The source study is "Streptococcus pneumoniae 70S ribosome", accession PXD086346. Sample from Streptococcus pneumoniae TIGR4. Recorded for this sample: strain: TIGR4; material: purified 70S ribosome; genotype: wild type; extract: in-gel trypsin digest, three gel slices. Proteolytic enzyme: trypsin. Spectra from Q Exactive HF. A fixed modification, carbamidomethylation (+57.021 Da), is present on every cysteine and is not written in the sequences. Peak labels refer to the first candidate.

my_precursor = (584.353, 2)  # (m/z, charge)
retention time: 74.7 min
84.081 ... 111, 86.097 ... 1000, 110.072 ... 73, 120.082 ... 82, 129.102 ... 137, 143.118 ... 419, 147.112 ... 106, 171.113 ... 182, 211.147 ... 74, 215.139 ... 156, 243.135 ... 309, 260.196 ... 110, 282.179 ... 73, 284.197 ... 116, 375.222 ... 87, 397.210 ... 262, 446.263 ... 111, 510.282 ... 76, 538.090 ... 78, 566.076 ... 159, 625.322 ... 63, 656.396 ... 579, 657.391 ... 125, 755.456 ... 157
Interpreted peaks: 147.11 y1 +K, 260.20 y2 +L, 375.22 y3 +D, 446.26 y4 +A, 656.40 y6 +PL, 755.46 y7 +V, 171.11 b2 +GI, 284.20 b3 +I, 129.10 y1-H2O, 143.12 a2, 215.14 int(IE-CO), 243.14 int(IE), 282.18 int(PLA), 397.21 int(PLAD), 84.08 immonium K-NH3, 86.10 immonium L/I
Match: GIIEVPLADLK
Est. probability: 99%
PTMs: none
Chemical formula: C54H94N12O16
Calculated monoisotopic mass: 1166.6911 Da
Explained intensity: 84%
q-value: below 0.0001
Source protein: Galactokinase (galK, Q97NZ6)
Location: 78-88
Neutral mass: 1166.691 Da